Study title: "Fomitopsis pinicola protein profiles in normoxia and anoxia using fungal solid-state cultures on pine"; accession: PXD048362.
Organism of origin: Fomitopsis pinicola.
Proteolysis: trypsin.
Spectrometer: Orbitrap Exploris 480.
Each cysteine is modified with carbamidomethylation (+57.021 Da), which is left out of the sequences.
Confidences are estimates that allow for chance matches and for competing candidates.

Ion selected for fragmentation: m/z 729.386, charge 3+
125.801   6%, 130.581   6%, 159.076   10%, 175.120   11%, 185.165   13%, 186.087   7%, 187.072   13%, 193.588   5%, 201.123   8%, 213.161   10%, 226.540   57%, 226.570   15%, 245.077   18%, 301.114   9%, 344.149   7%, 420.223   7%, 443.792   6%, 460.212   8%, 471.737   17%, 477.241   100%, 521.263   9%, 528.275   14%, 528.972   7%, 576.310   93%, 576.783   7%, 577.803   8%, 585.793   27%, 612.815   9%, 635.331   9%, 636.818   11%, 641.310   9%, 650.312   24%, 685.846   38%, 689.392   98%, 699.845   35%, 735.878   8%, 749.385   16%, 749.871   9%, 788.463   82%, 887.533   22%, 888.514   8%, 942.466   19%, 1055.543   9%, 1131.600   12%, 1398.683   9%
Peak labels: {"y1": 175.120, "b2": 245.077, "b8++": 471.737, "b9++": 528.275, "b13++": 749.385, "b8": 942.466, "b9": 1055.543, "y10": 1131.600}
Hits: {"EDEDLRLAIELSLAEARSR": "90%"}
PTMs: none
Calculated monoisotopic mass: 2185.1339 Da
Explained intensity: 13%
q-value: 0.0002
Order taken from the database: E1-D2, E3-A8, E10-L13, A14-S18